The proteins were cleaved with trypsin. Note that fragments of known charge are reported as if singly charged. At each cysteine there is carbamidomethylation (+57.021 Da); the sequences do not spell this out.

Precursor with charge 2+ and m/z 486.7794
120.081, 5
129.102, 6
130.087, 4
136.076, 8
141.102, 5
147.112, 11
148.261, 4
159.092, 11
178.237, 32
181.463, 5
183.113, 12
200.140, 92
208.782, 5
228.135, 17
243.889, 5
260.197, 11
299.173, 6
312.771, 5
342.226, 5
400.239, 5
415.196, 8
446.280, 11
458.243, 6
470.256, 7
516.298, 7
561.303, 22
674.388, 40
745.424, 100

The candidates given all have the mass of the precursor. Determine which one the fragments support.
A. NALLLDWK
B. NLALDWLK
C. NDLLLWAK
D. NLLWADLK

B, namely NLALDWLK. b and y ions with a match: 4 for A, 8 for B, 1 for C and 4 for D.

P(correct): 99%
Peak annotations:
| m/z | ion |
|---|---|
| 129.102 | y1-H2O |
| 130.087 | y1-NH3 |
| 147.112 | y1 |
| 159.092 | immonium W |
| 200.140 | a2 |
| 228.135 | b2 |
| 260.197 | y2 |
| 299.173 | b3 |
| 415.196 | int. LDW |
| 446.280 | y3 |
| 561.303 | y4 |
| 674.388 | y5 |
| 745.424 | y6 |